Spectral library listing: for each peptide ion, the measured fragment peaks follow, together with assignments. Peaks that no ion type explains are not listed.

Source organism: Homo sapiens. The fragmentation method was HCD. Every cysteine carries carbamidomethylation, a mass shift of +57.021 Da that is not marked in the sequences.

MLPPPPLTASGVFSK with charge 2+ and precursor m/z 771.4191
#1 104.053 (7) (imm(M))
#2 120.081 (24) (imm(F))
#3 129.102 (13) (y1-H2O)
#4 130.086 (7) (y1-NH3)
#5 147.112 (11) (y1)
#6 167.117 (8) (int(PP-CO))
#7 183.148 (6) (int(LP-CO))
#8 195.112 (19) (int(PP))
#9 211.144 (5) (int(LP))
#10 217.136 (17) (a2)
#11 234.144 (9) (y2)
#12 245.130 (8) (b2)
#13 381.212 (7) (y3)
#14 503.780 (10) (y10^2+)
#15 552.307 (65) (y11^2+)
#16 600.832 (47) (y12^2+)
#17 649.359 (100) (y13^2+)
#18 847.464 (10) (b8)
#19 918.505 (12) (b9)
#20 987.534 (7) (b10-H2O)
#21 1006.553 (13) (y10)
#22 1103.601 (43) (y11)
#23 1200.659 (16) (y12)
#24 1297.714 (7) (y13)
Confidence in the match: almost certain

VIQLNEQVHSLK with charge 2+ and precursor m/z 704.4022
#1 101.071 (57) (imm(Q))
#2 102.055 (8) (imm(E))
#3 110.072 (44) (imm(H))
#4 129.102 (42) (y1-H2O)
#5 130.086 (22) (y1-NH3)
#6 147.113 (46) (y1)
#7 185.165 (100) (a2)
#8 201.123 (9) (int(SL))
#9 213.160 (45) (b2)
#10 214.153 (13) (int(IQ-CO))
#11 225.098 (10) (int(HS))
#12 237.135 (27) (int(VH))
#13 242.150 (24) (int(IQ))
#14 341.218 (51) (b3)
#15 347.228 (28) (y3)
#16 484.286 (36) (y4)
#17 583.354 (10) (y5)
#18 589.319 (26) (y10-H2O^2+)
#19 589.816 (48) (y10-NH3^2+)
#20 598.326 (16) (y10^2+)
#21 654.862 (11) (y11^2+)
#22 711.415 (8) (y6)
#23 840.466 (17) (y7)
#24 954.500 (43) (y8)
#25 1067.586 (43) (y9)
#26 1178.617 (15) (y10-NH3)
#27 1195.649 (21) (y10)
Confidence in the match: almost certain

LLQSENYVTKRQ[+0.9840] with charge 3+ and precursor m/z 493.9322
#1 136.076 (30) (imm(Y))
#2 189.087 (7) (int(SE-CO))
#3 199.072 (8) (int(SE-H2O))
#4 199.181 (100) (a2)
#5 201.124 (7) (int(VT))
#6 217.082 (10) (int(SE))
#7 226.083 (7) (int(EN-H2O))
#8 227.175 (17) (b2)
#9 242.149 (7) (int(LQ))
#10 244.093 (7) (int(EN))
#11 304.162 (20) (y2)
#12 398.221 (6) (y6^2+)
#13 432.256 (15) (y3)
#14 455.243 (8) (y7^2+)
#15 510.761 (6) (y8-H2O^2+)
#16 511.255 (6) (y8-NH3^2+)
#17 516.276 (7) (y4-NH3)
#18 533.305 (86) (y4)
#19 563.280 (21) (y9^2+)
#20 618.306 (40) (y10-H2O^2+)
#21 618.800 (49) (y10-NH3^2+)
#22 632.372 (62) (y5)
#23 795.436 (20) (y6)
#24 892.452 (7) (y7-NH3)
#25 909.478 (21) (y7)
#26 1038.517 (16) (y8)
#27 1125.549 (11) (y9)
Confidence in the match: almost certain

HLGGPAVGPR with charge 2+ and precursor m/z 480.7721
#1 110.071 (35) (imm(H))
#2 155.081 (1) (int(GP))
#3 175.119 (4) (y1)
#4 223.155 (54) (a2)
#5 251.150 (37) (b2)
#6 255.145 (4) (y2-NH3)
#7 272.172 (2) (y2)
#8 283.140 (5) (int(GGPA))
#9 290.161 (6) (b3-H2O)
#10 308.172 (2) (b3)
#11 312.167 (8) (y3-NH3)
#12 325.188 (1) (int(LGGP))
#13 329.194 (3) (y3)
#14 365.192 (2) (b4)
#15 411.235 (3) (y4-NH3)
#16 428.261 (2) (y4)
#17 471.768 (2) (p-H2O^2+)
#18 499.298 (1) (y5)
#19 533.282 (2) (b6)
#20 596.351 (5) (y6)
#21 632.350 (1) (b7)
#22 636.346 (1) (y7-NH3)
#23 653.373 (7) (y7)
#24 693.371 (3) (y8-NH3)
#25 710.394 (100) (y8)
#26 806.451 (1) (y9-NH3)
#27 823.478 (49) (y9)
Confidence in the match: almost certain